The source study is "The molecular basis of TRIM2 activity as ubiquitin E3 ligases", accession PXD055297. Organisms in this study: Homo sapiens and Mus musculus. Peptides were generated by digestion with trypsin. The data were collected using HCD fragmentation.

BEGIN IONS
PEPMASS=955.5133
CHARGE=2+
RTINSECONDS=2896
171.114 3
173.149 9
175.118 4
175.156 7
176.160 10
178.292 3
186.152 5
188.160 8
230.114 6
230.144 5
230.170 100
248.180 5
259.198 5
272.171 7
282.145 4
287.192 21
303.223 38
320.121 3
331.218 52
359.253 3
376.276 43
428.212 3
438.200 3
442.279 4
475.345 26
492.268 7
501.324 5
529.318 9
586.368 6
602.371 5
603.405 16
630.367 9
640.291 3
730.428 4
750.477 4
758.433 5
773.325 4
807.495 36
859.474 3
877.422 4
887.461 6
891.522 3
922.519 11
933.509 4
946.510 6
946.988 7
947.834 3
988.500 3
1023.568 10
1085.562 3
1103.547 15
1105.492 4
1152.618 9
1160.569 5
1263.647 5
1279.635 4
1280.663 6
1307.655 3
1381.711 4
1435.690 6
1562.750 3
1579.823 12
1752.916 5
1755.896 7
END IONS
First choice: (+229.16)-TPTTQETDGFQVK(+229.16) - 99%
Elemental formula: C78[13C]8H138N18[15N]2O28 | Matched intensity: 73% | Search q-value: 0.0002
Annotated peaks: 230.11 TQ internal | 230.17 whole tag | 303.22 a1 | 331.22 b1 | 359.25 y1-NH3 | 376.28 y1 | 428.21 PTTQ internal | 475.35 y2 | 501.32 a3 | 529.32 b3 | 586.37 y3-NH3 | 602.37 a4 | 603.41 y3 | 630.37 b4 | 730.43 a5 | 750.48 y4 | 758.43 b5 | 807.50 y5 | 859.47 a6 | 887.46 b6 | 922.52 y6 | 946.51 precursor-H2O++ | 1023.57 y7 | 1103.55 b8 | 1152.62 y8 | 1160.57 b9 | 1263.65 y9-NH3 | 1280.66 y9 | 1381.71 y10 | 1435.69 b11 | 1579.82 y12